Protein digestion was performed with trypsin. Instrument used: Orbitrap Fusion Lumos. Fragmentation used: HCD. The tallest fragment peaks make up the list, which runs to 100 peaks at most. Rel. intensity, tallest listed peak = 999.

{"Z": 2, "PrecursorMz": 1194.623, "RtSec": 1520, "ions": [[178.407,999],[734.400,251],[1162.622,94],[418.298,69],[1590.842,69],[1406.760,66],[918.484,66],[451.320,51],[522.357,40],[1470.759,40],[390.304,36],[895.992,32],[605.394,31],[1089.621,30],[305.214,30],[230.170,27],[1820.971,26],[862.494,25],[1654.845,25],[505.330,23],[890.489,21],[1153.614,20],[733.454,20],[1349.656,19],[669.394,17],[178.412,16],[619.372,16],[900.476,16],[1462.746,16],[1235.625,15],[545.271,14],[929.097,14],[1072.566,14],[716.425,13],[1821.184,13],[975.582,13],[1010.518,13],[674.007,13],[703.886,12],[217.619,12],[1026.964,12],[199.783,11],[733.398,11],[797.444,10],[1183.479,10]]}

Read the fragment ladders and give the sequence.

Neutral mass 2387.231 Da (precursor m/z 1194.623, 2+).

y series (read from the C-terminus; start 19.018, water plus a proton):
y1 451.320: +432.302 = K(+304.21)
y2 522.357: +71.037 = A
y3 669.394: +147.037 = M(+15.99)
y4 797.444: +128.050 = Q
y? 1153.614: +356.170 = an unread stretch
y? 1470.759: +317.145 = an unread stretch
y? 1654.845: +184.086 = a gap that fits P + S (order open)
Mass difference, last y ion to MH+: 733.39 = an unread stretch

b series from the N-terminal end, starting value H+ (1.007):
b1 418.298: +417.291 = L/I with the terminal +304.21
b2 505.330: +87.032 = S
b3 619.372: +114.042 = N
b4 734.400: +115.028 = D
b6 918.484: +184.084 = a gap that fits P + S (order open)
b8 1072.566: +154.082 = a gap that fits G + P (order open)
b9 1235.625: +163.059 = Y
b10 1349.656: +114.031 = N
b11 1462.746: +113.090 = L/I

Across the two ladders, b 1462.746 to the complement of y 797.444: 129.06 = E

From these steps alone: [TMTpro]-LSND[184.084 Da][154.082 Da]YNLEQM[Oxidation]AK[TMTpro]. Read L as L or I.

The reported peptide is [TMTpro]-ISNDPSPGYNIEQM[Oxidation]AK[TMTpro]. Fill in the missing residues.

- PS: calculated 184.085, observed 184.084
- PG: calculated 154.074, observed 154.082
Calculated mass 2387.229 Da; observed 2387.231 Da.

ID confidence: 99%
Fragment annotation: {"intact tag": 305.21, "a1": 390.30, "b1": 418.30, "y1": 451.32, "b2": 505.33, "y2": 522.36, "internal-PGYNI": 545.27, "y3-CH4SO": 605.39, "b3": 619.37, "y3": 669.39, "y4-CH4SO": 733.45, "b4": 734.40, "y4": 797.44, "y5-CH4SO": 862.49, "a6": 890.49, "b6-H2O": 900.48, "b6": 918.48, "y6-CH4SO": 975.58, "b8": 1072.57, "y7-CH4SO": 1089.62, "y7": 1153.61, "precursor-CH4SO^2+": 1162.62, "b9": 1235.63, "b10": 1349.66, "y10-CH4SO": 1406.76, "b11": 1462.75, "y10": 1470.76, "y12-CH4SO": 1590.84, "y12": 1654.85}